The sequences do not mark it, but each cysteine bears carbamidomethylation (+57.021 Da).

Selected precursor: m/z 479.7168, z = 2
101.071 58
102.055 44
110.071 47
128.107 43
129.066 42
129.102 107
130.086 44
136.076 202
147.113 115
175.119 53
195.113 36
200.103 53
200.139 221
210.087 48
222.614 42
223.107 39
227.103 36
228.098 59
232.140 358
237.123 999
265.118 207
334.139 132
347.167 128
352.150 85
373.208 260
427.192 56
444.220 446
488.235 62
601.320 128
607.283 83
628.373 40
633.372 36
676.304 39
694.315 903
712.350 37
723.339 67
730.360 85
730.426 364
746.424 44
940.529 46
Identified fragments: 175.12 = y_1 +R, 232.14 = y_2 +G, 347.17 = y_3 +N[+0.9840], 444.22 = y_4 +P, 222.61 = y_4^2+, 607.28 = y_5 +Y, 694.32 = y_6 +S, 265.12 = b_2 +TY, 352.15 = b_3 +S, 427.19 = y_4-NH3, 676.30 = y_6-H2O, 334.14 = b_3-H2O, 237.12 = a_2, 136.08 = immonium Y
Candidate: TYSYPN[+0.9840]GR
Probability: 0.99
Other contenders: none in contention
Monoisotopic mass: 957.4192 Da | Intensity explained: 63% | Backbone bonds with an ion: 6 of 7 | Observed mass: 957.419 Da

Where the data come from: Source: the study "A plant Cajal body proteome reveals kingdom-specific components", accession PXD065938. Sample origin: Nicotiana benthamiana. Enzyme used for proteolysis: trypsin. Where isotope peaks gave a fragment's charge, it was converted to its singly charged m/z.